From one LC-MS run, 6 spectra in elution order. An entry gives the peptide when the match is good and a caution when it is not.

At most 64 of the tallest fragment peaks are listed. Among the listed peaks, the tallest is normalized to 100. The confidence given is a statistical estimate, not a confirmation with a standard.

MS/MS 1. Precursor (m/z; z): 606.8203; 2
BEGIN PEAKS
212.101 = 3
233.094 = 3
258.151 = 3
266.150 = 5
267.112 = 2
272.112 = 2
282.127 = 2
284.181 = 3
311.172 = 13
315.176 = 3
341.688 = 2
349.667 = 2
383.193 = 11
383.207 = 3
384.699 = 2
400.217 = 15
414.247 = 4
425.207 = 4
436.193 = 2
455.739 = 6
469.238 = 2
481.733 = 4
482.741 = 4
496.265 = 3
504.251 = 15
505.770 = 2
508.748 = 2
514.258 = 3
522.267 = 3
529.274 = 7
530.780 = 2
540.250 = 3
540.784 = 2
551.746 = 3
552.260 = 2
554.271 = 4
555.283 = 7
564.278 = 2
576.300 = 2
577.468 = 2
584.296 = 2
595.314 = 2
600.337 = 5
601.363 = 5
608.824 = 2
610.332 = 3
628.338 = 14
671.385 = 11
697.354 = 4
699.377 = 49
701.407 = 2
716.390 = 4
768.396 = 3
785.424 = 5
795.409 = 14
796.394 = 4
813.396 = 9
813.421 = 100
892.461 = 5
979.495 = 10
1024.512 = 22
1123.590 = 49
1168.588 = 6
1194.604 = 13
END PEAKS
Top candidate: TRSPSVANPNVA (confidence 99%)
Mods: none; Source protein: Vitamin B12 receptor (CCNA_01826, A0A0H3C7I0); Location: 354-365
What each peak is: 212.101 int(NP); 311.172 int(PNV); 383.193 y4-NH3+; 400.217 y4+; 425.207 b4-NH3+; 455.739 b9++; 469.238 int(PSVAN); 504.251 b10-NH3++; 514.258 y5+; 529.274 b5+; 610.332 b6-H2O+; 628.338 b6+; 671.385 a7+; 699.377 b7+; 785.424 a8+; 795.409 b8-H2O+; 796.394 b8-NH3+; 813.421 b8+; 892.461 b9-H2O+; 1024.512 b10+; 1123.590 b11+

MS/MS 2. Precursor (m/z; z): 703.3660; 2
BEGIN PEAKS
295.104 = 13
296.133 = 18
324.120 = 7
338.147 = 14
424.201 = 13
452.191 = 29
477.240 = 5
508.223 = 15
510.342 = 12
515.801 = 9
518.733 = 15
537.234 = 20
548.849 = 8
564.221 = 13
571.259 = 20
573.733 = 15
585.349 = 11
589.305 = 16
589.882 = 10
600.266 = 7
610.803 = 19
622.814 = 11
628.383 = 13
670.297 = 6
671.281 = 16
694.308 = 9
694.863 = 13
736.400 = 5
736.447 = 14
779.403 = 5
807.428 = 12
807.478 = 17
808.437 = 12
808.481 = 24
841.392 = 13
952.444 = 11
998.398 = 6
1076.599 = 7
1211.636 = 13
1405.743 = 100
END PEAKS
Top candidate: GHQQ(deam)FAPEHILK (confidence 40%) or GHQ(deam)QFAPEHILK (confidence 35%) or something else (confidence 25%)
What each peak is under the best match: 452.191 b4+; 508.223 b9-H2O++; 510.342 y4+; 670.297 b6+; 694.863 precursor-NH3++; 736.447 y6+; 807.478 y7+; 1211.636 y10+

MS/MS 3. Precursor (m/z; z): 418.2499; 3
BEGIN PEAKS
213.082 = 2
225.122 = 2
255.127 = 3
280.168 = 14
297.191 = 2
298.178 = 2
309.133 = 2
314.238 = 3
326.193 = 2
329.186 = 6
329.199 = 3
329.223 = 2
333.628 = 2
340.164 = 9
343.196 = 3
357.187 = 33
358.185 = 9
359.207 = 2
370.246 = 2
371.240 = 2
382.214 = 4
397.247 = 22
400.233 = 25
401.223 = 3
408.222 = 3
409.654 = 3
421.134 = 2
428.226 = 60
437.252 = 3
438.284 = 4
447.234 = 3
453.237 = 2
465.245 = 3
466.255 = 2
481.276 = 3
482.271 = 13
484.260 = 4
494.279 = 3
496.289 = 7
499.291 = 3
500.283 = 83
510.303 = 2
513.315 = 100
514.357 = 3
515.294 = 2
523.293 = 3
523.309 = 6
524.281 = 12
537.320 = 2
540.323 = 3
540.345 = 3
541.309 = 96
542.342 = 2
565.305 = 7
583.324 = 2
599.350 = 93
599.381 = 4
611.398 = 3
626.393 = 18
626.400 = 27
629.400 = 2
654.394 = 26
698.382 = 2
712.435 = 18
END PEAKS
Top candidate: RAEALIVET(-h2o)LR (confidence 70%) or RAEALIVE(-h2o)TLR (confidence 15%) or something else (confidence 15%)
Source protein: Alanine--tRNA ligase (alaS, Q9A5C1); Location: 343-353
What each peak is under the best match: 340.164 b3-NH3+; 357.187 b3+; 371.240 y3+; 400.233 a4+; 428.226 b4+; 482.271 y4-H2O+; 500.283 y4+; 513.315 a5+; 524.281 b5-NH3+; 541.309 b5+; 599.350 y5+; 626.400 a6+; 654.394 b6+; 712.435 y6+

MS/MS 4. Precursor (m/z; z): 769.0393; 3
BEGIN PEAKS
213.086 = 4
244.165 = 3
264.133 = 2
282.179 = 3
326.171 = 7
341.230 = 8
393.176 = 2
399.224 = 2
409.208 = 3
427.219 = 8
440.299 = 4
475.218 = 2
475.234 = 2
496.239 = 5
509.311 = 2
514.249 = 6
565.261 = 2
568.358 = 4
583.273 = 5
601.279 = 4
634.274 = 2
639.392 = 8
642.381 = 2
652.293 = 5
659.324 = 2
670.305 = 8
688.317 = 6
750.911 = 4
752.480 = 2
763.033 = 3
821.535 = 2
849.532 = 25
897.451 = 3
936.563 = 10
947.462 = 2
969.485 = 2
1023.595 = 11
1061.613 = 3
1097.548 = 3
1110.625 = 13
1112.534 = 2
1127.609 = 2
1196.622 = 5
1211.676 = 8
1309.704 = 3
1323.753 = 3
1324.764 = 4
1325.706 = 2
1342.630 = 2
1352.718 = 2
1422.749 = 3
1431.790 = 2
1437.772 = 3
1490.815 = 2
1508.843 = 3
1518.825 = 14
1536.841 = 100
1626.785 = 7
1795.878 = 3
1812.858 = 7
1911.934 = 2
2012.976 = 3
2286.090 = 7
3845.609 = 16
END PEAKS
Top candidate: QYTVWGQVTEGM(ox)EHVDALPK via the M+1 peak (confidence 90%)
Mods: oxidation on M12; Source protein: Peptidyl-prolyl cis-trans isomerase (CCNA_01655, A0A0H3C7Y1); Location: 117-136
What each peak is: 244.165 y2+; 264.133 a2+; 393.176 b3+; 475.218 b4-NH3+; 642.381 y6+; 763.033 precursor-NH3+++; 947.462 y17-H2O++; 1112.534 y10+; 1342.630 y12+; 1626.785 y15+; 1812.858 y16+; 1911.934 y17+; 2012.976 y18+

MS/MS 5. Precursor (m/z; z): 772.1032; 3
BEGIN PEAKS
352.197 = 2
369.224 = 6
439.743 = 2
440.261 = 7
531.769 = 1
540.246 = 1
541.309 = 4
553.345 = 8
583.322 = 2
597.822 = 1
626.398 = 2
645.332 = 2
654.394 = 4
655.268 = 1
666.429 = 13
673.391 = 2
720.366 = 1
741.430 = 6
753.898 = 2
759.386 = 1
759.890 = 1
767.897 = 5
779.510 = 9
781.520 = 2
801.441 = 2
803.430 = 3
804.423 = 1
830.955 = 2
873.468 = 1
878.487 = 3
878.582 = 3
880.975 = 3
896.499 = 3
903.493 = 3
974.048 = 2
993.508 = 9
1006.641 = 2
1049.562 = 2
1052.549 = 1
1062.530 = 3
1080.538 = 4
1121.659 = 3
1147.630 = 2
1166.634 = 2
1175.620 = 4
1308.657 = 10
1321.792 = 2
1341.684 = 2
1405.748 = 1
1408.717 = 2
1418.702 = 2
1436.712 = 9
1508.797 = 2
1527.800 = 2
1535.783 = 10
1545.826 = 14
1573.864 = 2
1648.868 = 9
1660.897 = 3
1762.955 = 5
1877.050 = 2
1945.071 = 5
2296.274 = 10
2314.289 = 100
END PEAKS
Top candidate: RVDAVISHN(deam)SIDQVILIAPPR (confidence 99%)
Mods: deamidation on N9; Source protein: Host cell attachment protein (CCNA_02604, A0A0H3CAZ2); Location: 72-92
What each peak is: 352.197 y3-NH3+; 369.224 y3+; 439.743 b8++; 440.261 y4+; 531.769 b10-H2O++; 541.309 b5+; 553.345 y5+; 626.398 a6+; 654.394 b6+; 666.429 y6+; 741.430 b7+; 759.386 b14-H2O++; 759.890 b14-NH3++; 779.510 y7+; 830.955 y15++; 878.487 b8+; 878.582 y8+; 993.508 b9+; 1006.641 y9+; 1052.549 a10+; 1062.530 b10-H2O+; 1080.538 b10+; 1121.659 y10+; 1175.620 b11-H2O+; 1308.657 b12+; 1321.792 y12+; 1408.717 a13+; 1418.702 b13-H2O+; 1436.712 b13+; 1535.783 b14+; 1573.864 y14+; 1648.868 b15+; 1660.897 y15+; 2314.289 precursor+

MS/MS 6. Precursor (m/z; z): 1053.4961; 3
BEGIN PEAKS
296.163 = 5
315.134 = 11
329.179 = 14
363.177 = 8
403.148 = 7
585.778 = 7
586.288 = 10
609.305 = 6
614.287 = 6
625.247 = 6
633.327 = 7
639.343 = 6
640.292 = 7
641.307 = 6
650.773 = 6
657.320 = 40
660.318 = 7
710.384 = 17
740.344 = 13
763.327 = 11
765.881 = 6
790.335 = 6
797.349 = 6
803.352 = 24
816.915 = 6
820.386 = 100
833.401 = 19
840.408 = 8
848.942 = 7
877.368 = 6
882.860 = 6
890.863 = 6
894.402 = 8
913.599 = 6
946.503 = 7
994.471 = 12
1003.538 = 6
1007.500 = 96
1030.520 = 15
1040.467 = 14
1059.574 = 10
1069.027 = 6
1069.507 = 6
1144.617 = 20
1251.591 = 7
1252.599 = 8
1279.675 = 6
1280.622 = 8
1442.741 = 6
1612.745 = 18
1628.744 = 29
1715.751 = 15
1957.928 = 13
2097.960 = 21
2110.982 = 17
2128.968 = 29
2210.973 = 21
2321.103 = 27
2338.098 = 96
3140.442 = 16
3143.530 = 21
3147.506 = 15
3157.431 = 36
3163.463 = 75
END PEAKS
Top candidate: NLTQEAYPILGGN(deam)ASPSNSGYPAVYDVM(ox)GR (confidence 35%) or something else (confidence 65%)
What each peak is: 329.179 b3+; 586.288 b5+; 640.292 b6-NH3+; 657.320 b6+; 803.352 b7-NH3+; 820.386 b7+; 1030.520 b9+; 1251.591 y24++; 1628.744 y15+; 1715.751 y16+; 2110.982 y21-H2O+; 2128.968 y21+; 2321.103 y23-H2O+

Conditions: The sample originates from Caulobacter vibrioides NA1000. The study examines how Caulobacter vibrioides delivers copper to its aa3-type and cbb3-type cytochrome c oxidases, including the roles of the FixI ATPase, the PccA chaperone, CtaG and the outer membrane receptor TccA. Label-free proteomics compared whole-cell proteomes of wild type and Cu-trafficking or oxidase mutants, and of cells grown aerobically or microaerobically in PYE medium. Experimental condition: strain: NA1000; material: whole cells. Digestion enzyme: trypsin. Data acquired on timsTOF Pro.